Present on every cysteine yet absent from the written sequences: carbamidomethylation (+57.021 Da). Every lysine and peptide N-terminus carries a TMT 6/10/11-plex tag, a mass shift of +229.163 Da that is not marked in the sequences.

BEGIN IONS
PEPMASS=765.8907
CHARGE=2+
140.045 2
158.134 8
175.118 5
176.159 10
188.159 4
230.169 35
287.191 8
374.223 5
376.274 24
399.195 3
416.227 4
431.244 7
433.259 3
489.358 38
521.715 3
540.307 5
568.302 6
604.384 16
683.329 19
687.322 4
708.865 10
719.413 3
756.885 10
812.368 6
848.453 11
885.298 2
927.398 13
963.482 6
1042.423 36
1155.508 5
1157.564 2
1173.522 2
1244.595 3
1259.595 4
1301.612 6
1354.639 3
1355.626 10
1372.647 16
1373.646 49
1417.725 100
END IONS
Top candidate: GSGHDEDDIK
Est. probability: 99%
Modified residues: only the fixed ones; Formula: C58[13C]8H105N15[15N]2O24; Theoretical neutral mass: 1529.7727 Da; Cleavages seen: 9 of 9; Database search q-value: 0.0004
Annotated peaks: {"489.358": "y2", "1042.423": "b8", "230.169": "tag ion", "376.274": "y1", "683.329": "b5", "604.384": "y3", "927.398": "b7", "848.453": "y5", "756.885": "p-H2O^2+", "287.191": "b1", "431.244": "b3", "963.482": "y6", "568.302": "b4", "812.368": "b6", "540.307": "a4", "1155.508": "b9", "374.223": "b2", "719.413": "y4", "521.715": "b8^2+", "1244.595": "y9", "1157.564": "y8"}

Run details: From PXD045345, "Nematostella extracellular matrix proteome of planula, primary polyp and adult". The sample was taken from Nematostella vectensis. Conditions of this sample: material: decellularized mesoglea (extracellular matrix). Cleaved with trypsin. The instrument used was Q Exactive.